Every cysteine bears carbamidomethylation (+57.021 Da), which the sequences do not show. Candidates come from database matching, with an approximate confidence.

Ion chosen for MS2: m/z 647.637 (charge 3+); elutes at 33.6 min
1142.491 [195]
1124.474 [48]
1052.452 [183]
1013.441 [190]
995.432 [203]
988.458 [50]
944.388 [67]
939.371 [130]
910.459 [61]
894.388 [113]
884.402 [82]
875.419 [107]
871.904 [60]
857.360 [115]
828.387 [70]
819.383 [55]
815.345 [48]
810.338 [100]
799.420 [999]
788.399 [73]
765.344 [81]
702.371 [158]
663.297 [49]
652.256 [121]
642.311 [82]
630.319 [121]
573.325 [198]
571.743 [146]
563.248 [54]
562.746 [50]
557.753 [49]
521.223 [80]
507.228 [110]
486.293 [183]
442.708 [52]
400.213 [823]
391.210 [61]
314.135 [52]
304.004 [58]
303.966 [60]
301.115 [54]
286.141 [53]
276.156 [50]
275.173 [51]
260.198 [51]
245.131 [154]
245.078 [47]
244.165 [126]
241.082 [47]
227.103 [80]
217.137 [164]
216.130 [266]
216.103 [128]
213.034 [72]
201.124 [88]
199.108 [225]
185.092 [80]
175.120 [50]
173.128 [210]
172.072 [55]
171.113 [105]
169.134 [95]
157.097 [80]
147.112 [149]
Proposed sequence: TPSPKEEDEEPESPLEK (prob. 99%)
Chemical formula: C82H129N19O35
Share of listed intensity explained: 59%
Backbone bonds with an ion: 10 of 16
Measured neutral mass: 1939.889 Da
Matched peaks: y1 at 147.11, internal PS-CO at 157.10, a2 at 171.11, internal PS at 185.09, b2 at 199.11, internal EP at 227.10, internal ED at 245.08, y2 at 276.16, b3 at 286.14, internal PES at 314.14, y7-H2O^2 at 391.21, y7^2 at 400.21, b8^2 at 442.71, y4 at 486.29, b9^2 at 507.23, b10-H2O^2 at 562.75, b10-H2O^2 isotope at 563.25, b10^2 at 571.74, y5 at 573.33, y6 at 702.37, y7 at 799.42, y14-H2O^2 at 819.38, y14^2 at 828.39, y15^2 at 871.90, b8 at 884.40, y8-H2O at 910.46, b9-H2O at 995.43, b9 at 1013.44, b10-H2O at 1124.47, b10 at 1142.49
Likely interfering peptide: NGETELCMEGR, charge 2, m/z 648.27; its peaks: b2 at 172.07, y1 at 175.12, b3 at 301.12, y5 at 652.26, y6 at 765.34, y7 at 894.39

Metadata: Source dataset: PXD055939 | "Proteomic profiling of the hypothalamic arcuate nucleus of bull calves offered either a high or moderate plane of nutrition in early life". Sample species: Bos taurus. Sample conditions: material: hypothalamic arcuate nucleus. The digestion used trypsin. Setup: Q Exactive HF, HCD.